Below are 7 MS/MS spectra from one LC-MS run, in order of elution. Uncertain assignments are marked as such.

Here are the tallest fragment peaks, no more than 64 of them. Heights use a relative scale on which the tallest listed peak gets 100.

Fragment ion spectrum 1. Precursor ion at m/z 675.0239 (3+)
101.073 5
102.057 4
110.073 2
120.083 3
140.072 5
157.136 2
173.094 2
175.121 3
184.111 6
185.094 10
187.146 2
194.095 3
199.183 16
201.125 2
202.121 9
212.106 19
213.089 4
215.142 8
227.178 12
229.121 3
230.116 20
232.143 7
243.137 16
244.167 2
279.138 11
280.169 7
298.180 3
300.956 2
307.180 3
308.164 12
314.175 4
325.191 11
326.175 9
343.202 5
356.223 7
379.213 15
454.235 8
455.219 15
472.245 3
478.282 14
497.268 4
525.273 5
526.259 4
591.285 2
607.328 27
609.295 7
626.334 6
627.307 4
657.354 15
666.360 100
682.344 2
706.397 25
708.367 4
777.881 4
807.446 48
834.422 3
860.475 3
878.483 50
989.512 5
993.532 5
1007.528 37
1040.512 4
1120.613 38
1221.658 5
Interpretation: LLEIGTADAVYNHPLHPY
Chance of being right: 0.75
Alternative assignments: none of these (0.25)
Ions assigned:
101.073 5 ?
102.057 4 immonium E
110.073 2 immonium H
120.083 3 ?
140.072 5 ?
157.136 2 ?
173.094 2 ?
175.121 3 ?
184.111 6 ?
185.094 10 ?
187.146 2 ?
194.095 3 ?
199.183 16 a2
201.125 2 ?
202.121 9 ?
212.106 19 ?
213.089 4 ?
215.142 8 ?
227.178 12 b2
229.121 3 ?
230.116 20 ?
232.143 7 ?
243.137 16 ?
244.167 2 ?
279.138 11 y2
280.169 7 ?
298.180 3 ?
300.956 2 ?
307.180 3 ?
308.164 12 ?
314.175 4 ?
325.191 11 ?
326.175 9 ?
343.202 5 ?
356.223 7 b3
379.213 15 ?
454.235 8 ?
455.219 15 ?
472.245 3 ?
478.282 14 ?
497.268 4 ?
525.273 5 ?
526.259 4 ?
591.285 2 ?
607.328 27 ?
609.295 7 ?
626.334 6 y5
627.307 4 ?
657.354 15 ?
666.360 100 ?
682.344 2 ?
706.397 25 ?
708.367 4 ?
777.881 4 y14++
807.446 48 ?
834.422 3 y15++
860.475 3 ?
878.483 50 ?
989.512 5 ?
993.532 5 ?
1007.528 37 ?
1040.512 4 y8
1120.613 38 ?
1221.658 5 ?

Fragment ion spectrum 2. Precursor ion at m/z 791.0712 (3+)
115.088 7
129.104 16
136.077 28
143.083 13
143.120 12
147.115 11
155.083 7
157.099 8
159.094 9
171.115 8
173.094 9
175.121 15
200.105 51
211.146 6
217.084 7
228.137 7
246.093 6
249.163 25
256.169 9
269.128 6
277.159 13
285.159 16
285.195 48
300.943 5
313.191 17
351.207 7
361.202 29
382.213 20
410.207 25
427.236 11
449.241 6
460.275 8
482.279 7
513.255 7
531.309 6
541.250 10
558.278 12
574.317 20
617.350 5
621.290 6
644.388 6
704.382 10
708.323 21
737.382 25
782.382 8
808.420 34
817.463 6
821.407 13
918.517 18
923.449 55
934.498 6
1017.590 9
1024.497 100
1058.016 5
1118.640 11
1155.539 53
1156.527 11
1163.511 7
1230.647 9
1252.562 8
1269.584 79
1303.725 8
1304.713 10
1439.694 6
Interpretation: GVVWDYEKYPQALISGDTGSGK isolated at M+1
Chance of being right: 0.90
PTMs: none
Cleavages seen: 9 of 21
Protein: Flp pilus assembly complex ATPase component TadA (tadA, A0A9Q3SUE4)
Protein positions: 93-114
Species: Leuconostoc gasicomitatum
Residues whose order the peaks leave open: G1-V2, W4-Y9, P10-A12, G16-D17, T18-G21
Ions assigned:
115.088 7 ?
129.104 16 a2
136.077 28 immonium Y
143.083 13 ?
143.120 12 ?
147.115 11 y1
155.083 7 ?
157.099 8 b2
159.094 9 immonium W
171.115 8 ?
173.094 9 ?
175.121 15 ?
200.105 51 ?
211.146 6 ?
217.084 7 ?
228.137 7 ?
246.093 6 ?
249.163 25 ?
256.169 9 b3
269.128 6 ?
277.159 13 ?
285.159 16 ?
285.195 48 ?
300.943 5 ?
313.191 17 ?
351.207 7 ?
361.202 29 ?
382.213 20 ?
410.207 25 ?
427.236 11 ?
449.241 6 y5
460.275 8 ?
482.279 7 ?
513.255 7 ?
531.309 6 ?
541.250 10 ?
558.278 12 ?
574.317 20 ?
617.350 5 ?
621.290 6 y7
644.388 6 ?
704.382 10 ?
708.323 21 y8
737.382 25 ?
782.382 8 ?
808.420 34 ?
817.463 6 ?
821.407 13 y9
918.517 18 ?
923.449 55 ?
934.498 6 y10
1017.590 9 ?
1024.497 100 ?
1058.016 5 y19++
1118.640 11 ?
1155.539 53 ?
1156.527 11 ?
1163.511 7 ?
1230.647 9 y13
1252.562 8 ?
1269.584 79 ?
1303.725 8 ?
1304.713 10 ?
1439.694 6 ?

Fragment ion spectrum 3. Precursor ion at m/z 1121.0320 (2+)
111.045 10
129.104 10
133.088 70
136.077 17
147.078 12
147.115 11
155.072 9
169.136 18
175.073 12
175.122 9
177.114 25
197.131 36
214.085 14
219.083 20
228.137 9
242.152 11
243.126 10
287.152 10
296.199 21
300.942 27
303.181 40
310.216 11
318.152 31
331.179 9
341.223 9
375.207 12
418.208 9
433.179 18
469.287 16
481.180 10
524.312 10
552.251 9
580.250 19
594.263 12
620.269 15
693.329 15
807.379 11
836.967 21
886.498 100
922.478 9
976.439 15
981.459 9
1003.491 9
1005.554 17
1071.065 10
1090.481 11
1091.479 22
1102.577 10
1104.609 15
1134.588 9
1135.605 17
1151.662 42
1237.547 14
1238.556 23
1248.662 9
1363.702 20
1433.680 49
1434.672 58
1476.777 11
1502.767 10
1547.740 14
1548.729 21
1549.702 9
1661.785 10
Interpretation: M(+15.99)AVDFLNPVFNNELSDDQR isolated at M+1
Chance of being right: 0.80
Alternative assignments: M(+15.99)AVDFLNPVFN(+0.98)NELSDDQR (0.15)
Either deamidation, or the instrument picked a heavier isotope.
Protein: Glucose-6-phosphate isomerase (pgi, A0A9Q3XVR7)
Protein positions: 90-108
Species: Leuconostoc gasicomitatum
Ions assigned, assuming the first:
111.045 10 ?
129.104 10 ?
133.088 70 ?
136.077 17 ?
147.078 12 ?
147.115 11 ?
155.072 9 ?
169.136 18 ?
175.073 12 ?
175.122 9 y1
177.114 25 ?
197.131 36 ?
214.085 14 ?
219.083 20 b2
228.137 9 ?
242.152 11 ?
243.126 10 ?
287.152 10 ?
296.199 21 ?
300.942 27 ?
303.181 40 y2
310.216 11 ?
318.152 31 b3
331.179 9 ?
341.223 9 ?
375.207 12 internal FLN
418.208 9 y3
433.179 18 b4
469.287 16 ?
481.180 10 ?
524.312 10 ?
552.251 9 a5
580.250 19 b5
594.263 12 ?
620.269 15 y5
693.329 15 b6
807.379 11 b7
836.967 21 ?
886.498 100 ?
922.478 9 ?
976.439 15 y8
981.459 9 ?
1003.491 9 b9
1005.554 17 ?
1071.065 10 ?
1090.481 11 y9
1091.479 22 y9 iso1
1102.577 10 ?
1104.609 15 ?
1134.588 9 ?
1135.605 17 ?
1151.662 42 ?
1237.547 14 y10
1238.556 23 y10 iso1
1248.662 9 ?
1363.702 20 ?
1433.680 49 y12
1434.672 58 y12 iso1
1476.777 11 ?
1502.767 10 ?
1547.740 14 y13
1548.729 21 ?
1549.702 9 ?
1661.785 10 ?

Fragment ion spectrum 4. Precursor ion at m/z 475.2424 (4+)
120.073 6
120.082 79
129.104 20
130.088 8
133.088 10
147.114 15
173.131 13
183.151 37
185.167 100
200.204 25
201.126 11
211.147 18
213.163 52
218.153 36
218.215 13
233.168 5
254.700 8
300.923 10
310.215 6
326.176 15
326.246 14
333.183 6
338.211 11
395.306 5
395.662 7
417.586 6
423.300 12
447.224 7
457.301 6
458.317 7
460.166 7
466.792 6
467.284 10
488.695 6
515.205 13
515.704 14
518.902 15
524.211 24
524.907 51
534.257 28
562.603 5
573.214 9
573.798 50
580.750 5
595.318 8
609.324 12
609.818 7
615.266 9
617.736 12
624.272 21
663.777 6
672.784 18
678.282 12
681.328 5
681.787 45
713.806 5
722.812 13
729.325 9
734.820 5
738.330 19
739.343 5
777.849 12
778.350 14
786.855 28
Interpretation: LVLPIDSLAADAFSNDAK + a calcium ion in place of two protons (+37.947 Da) (site open)
Chance of being right: 0.45
Alternative assignments: LVLPIDSIAADAFSNDAK, carrying a calcium ion in place of two protons (+37.947 Da) at an undetermined site (0.45)
The I/L forms fit the peaks equally well.
Ions assigned, assuming the first:
120.073 6 ?
120.082 79 immonium F
129.104 20 y1-H2O
130.088 8 y1-NH3
133.088 10 ?
147.114 15 y1
173.131 13 ?
183.151 37 internal LP-CO
185.167 100 a2
200.204 25 ?
201.126 11 y2-NH3
211.147 18 internal LP
213.163 52 b2
218.153 36 y2
218.215 13 ?
233.168 5 ?
254.700 8 ?
300.923 10 ?
310.215 6 internal VLP
326.176 15 internal PID
326.246 14 b3
333.183 6 y3
338.211 11 ?
395.306 5 a4
395.662 7 ?
417.586 6 ?
423.300 12 b4
447.224 7 y4
457.301 6 ?
458.317 7 ?
460.166 7 ?
466.792 6 ?
467.284 10 ?
488.695 6 y9++
515.205 13 y10-H2O++
515.704 14 y10-NH3++
518.902 15 ?
524.211 24 y10++
524.907 51 ?
534.257 28 y5
562.603 5 ?
573.214 9 ?
573.798 50 ?
580.750 5 y11++
595.318 8 ?
609.324 12 ?
609.818 7 ?
615.266 9 y12-H2O++
617.736 12 ?
624.272 21 y12++
663.777 6 ?
672.784 18 y13-H2O++
678.282 12 ?
681.328 5 y6
681.787 45 y13++
713.806 5 ?
722.812 13 ?
729.325 9 y14-H2O++
734.820 5 ?
738.330 19 y14++
739.343 5 ?
777.849 12 y15-H2O++
778.350 14 y15-NH3++
786.855 28 y15++

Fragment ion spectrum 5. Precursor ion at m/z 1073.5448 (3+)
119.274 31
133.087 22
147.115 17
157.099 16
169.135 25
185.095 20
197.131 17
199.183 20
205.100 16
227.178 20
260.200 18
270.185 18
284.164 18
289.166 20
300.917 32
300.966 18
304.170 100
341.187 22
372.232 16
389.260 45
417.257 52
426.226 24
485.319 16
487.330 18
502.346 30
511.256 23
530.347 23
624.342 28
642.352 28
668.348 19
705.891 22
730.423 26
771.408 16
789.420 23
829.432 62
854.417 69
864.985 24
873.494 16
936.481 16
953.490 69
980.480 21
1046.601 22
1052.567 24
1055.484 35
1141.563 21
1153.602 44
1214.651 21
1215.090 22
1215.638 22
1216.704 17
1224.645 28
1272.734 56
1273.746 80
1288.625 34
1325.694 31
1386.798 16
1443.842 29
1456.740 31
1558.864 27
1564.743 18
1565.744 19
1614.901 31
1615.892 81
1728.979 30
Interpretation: SPVGSTIFFGN(+0.98)DIDNPVMTATVVGELEHGGR isolated at M+1
Chance of being right: 0.50
Alternative assignments: SPVGSTIFFGNDIDN(+0.98)PVMTATVVGELEHGGR isolated at M+1 (0.35); none of these (0.15)
Ions assigned, assuming the first:
119.274 31 ?
133.087 22 ?
147.115 17 ?
157.099 16 a2
169.135 25 ?
185.095 20 b2
197.131 17 ?
199.183 20 ?
205.100 16 y4-NH3++
227.178 20 ?
260.200 18 ?
270.185 18 ?
284.164 18 b3
289.166 20 y3
300.917 32 ?
300.966 18 ?
304.170 100 ?
341.187 22 b4
372.232 16 ?
389.260 45 ?
417.257 52 ?
426.226 24 y4
485.319 16 ?
487.330 18 ?
502.346 30 ?
511.256 23 b6-H2O
530.347 23 ?
624.342 28 b7-H2O
642.352 28 b7
668.348 19 y6
705.891 22 ?
730.423 26 ?
771.408 16 b8-H2O
789.420 23 b8
829.432 62 ?
854.417 69 y8
864.985 24 ?
873.494 16 ?
936.481 16 b9
953.490 69 y9
980.480 21 ?
1046.601 22 ?
1052.567 24 y10
1055.484 35 ?
1141.563 21 y22++
1153.602 44 y11
1214.651 21 ?
1215.090 22 y23++
1215.638 22 ?
1216.704 17 ?
1224.645 28 y12
1272.734 56 ?
1273.746 80 ?
1288.625 34 y24++
1325.694 31 y13
1386.798 16 ?
1443.842 29 ?
1456.740 31 y14
1558.864 27 ?
1564.743 18 ?
1565.744 19 b15
1614.901 31 ?
1615.892 81 ?
1728.979 30 ?

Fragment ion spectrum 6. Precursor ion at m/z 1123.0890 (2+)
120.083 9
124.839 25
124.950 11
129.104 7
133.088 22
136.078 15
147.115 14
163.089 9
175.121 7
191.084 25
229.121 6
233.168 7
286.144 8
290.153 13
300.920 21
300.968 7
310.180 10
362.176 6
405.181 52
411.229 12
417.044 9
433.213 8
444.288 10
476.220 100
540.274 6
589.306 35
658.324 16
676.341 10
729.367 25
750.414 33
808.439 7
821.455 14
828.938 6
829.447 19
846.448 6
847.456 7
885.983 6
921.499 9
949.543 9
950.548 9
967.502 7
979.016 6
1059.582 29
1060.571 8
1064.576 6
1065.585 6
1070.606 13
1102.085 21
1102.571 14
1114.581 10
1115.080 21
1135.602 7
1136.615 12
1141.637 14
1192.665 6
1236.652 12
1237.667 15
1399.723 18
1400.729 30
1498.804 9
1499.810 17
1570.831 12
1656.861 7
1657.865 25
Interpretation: (+43.01)-FVDAISAVYTADKAPLETYK
Chance of being right: 0.90
PTMs: carbamylation on the N-terminus
Cleavages seen: 18 of 19
Residues whose order the peaks leave open: P15-L16
Ions assigned:
120.083 9 immonium F
124.839 25 ?
124.950 11 ?
129.104 7 y1-H2O
133.088 22 ?
136.078 15 immonium Y
147.115 14 y1
163.089 9 a1
175.121 7 ?
191.084 25 b1
229.121 6 ?
233.168 7 ?
286.144 8 internal VDA
290.153 13 b2
300.920 21 ?
300.968 7 ?
310.180 10 y2
362.176 6 ?
405.181 52 b3
411.229 12 y3
417.044 9 ?
433.213 8 ?
444.288 10 ?
476.220 100 b4
540.274 6 y4
589.306 35 b5
658.324 16 b6-H2O
676.341 10 b6
729.367 25 b7-H2O
750.414 33 y6
808.439 7 ?
821.455 14 y7
828.938 6 y15++
829.447 19 ?
846.448 6 b8
847.456 7 ?
885.983 6 ?
921.499 9 ?
949.543 9 y8
950.548 9 y8 iso1
967.502 7 ?
979.016 6 ?
1059.582 29 ?
1060.571 8 ?
1064.576 6 y9
1065.585 6 y9 iso1
1070.606 13 ?
1102.085 21 ?
1102.571 14 ?
1114.581 10 prec-NH3++
1115.080 21 prec-NH3++ iso1
1135.602 7 y10
1136.615 12 ?
1141.637 14 ?
1192.665 6 ?
1236.652 12 y11
1237.667 15 ?
1399.723 18 y12
1400.729 30 y12 iso1
1498.804 9 y13
1499.810 17 ?
1570.831 12 ?
1656.861 7 y15
1657.865 25 ?

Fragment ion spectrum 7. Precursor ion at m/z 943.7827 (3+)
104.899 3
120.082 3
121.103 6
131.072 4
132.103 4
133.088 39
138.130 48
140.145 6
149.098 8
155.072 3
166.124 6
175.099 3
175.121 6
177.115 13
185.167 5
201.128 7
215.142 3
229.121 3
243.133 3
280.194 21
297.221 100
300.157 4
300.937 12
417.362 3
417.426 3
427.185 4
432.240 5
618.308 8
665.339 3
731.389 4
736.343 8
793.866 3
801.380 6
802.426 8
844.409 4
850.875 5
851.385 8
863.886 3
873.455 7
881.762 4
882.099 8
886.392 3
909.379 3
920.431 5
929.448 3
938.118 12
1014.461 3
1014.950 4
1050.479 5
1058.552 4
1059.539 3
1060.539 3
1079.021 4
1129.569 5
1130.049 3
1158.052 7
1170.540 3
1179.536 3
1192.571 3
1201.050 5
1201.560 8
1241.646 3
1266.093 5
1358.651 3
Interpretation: unassigned

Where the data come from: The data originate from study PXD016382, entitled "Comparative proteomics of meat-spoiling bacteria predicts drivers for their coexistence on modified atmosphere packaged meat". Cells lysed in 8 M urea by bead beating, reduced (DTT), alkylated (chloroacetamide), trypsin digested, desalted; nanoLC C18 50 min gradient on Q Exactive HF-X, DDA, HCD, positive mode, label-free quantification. Recorded for this sample: material: bacterial cells; medium: meat simulation medium; time: exponential growth phase. The digest was prepared with trypsin. The mass spectrometer used was Q Exactive HF-X, with HCD as the fragmentation method.